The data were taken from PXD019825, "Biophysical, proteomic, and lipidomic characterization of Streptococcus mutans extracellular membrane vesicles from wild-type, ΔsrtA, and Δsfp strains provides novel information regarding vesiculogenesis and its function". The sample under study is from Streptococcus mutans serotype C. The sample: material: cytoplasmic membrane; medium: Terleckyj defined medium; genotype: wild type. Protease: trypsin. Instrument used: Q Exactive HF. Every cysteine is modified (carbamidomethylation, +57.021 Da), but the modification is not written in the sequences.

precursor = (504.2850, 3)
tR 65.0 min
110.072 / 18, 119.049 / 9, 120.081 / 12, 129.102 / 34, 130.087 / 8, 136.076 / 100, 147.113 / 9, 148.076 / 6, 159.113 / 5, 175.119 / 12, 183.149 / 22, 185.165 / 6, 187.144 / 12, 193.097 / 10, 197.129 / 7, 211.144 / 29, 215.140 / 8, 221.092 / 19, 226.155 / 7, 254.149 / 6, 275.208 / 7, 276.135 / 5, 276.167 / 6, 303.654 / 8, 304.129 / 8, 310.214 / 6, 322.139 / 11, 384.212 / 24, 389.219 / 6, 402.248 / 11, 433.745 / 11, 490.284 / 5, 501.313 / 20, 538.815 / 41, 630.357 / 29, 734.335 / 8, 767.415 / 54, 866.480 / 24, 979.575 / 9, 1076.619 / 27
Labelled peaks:
136.076,Y immonium
767.415,y7
538.815,y10^2+
630.357,y6
211.144,internal LP
1076.619,y10
866.480,y8
384.212,y7^2+
183.149,internal LP-28
501.313,y5
221.092,b2
110.072,H immonium
175.119,y1
187.144,internal TL-28
433.745,y8^2+
402.248,y4
322.139,b3
193.097,a2
979.575,y9
215.140,internal TL
304.129,b3-18
197.129,internal TL-18
310.214,internal PLV
490.284,y9^2+
Best match: YGTLPLVHEVGGLR
Est. probability: 99%
Mods: none
Bonds covered: 10 of 13
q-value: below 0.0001
From protein: Glycogen synthase (glgA, Q8CWX0)
Taxon: Streptococcus mutans
Order not fixed by the main ion series: Y1-G2, G11-L13